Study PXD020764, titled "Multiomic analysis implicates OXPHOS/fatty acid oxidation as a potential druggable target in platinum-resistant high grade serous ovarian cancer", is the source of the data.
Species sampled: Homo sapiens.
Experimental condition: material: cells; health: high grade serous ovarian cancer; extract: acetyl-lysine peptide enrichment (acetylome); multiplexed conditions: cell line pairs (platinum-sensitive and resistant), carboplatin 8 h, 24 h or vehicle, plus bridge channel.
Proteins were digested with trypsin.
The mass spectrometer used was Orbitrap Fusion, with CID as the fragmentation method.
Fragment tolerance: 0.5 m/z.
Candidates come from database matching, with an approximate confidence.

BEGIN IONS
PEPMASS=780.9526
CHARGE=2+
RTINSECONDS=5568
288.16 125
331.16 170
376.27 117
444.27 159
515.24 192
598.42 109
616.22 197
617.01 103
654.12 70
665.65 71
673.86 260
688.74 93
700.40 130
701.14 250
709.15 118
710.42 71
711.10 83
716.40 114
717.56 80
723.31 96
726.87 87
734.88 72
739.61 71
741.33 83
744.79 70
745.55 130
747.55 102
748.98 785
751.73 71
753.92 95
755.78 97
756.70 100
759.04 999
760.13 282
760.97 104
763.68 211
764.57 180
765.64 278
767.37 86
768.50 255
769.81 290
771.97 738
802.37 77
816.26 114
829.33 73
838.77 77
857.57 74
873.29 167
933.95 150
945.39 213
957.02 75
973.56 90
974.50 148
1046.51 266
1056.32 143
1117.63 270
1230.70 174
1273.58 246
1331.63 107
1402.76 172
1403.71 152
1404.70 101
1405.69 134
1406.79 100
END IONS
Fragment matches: y2 +LR = 288.16 | y6 = 759.04 | y7 +W = 945.39 | y8 +T = 1046.51 | y9 +A = 1117.63 | y10 +L = 1230.70 | b1 +(tmt)-T = 331.16 | b2 +L = 444.27 | b3 +A = 515.24 | b4 +T = 616.22 | b5 +W = 802.37 | b6 +A = 873.29 | b7 +T = 974.50 | b9 +K(ac)E = 1273.58 | y6-H2O = 741.33 | b4-H2O = 598.42 | p-H2O^2 = 771.97 | y6 iso1 = 760.13
Putative peptide: (tmt)-TLATWATK(ac)ELR (prob. 99%)
Modifications: a TMT 6/10/11-plex tag on the N-terminus and acetylation on K8
Intensity explained: 42%
From protein: Importin subunit beta-1 (KPNB1, Q14974)
Order not fixed by the main ion series: K8-E9, L10-R11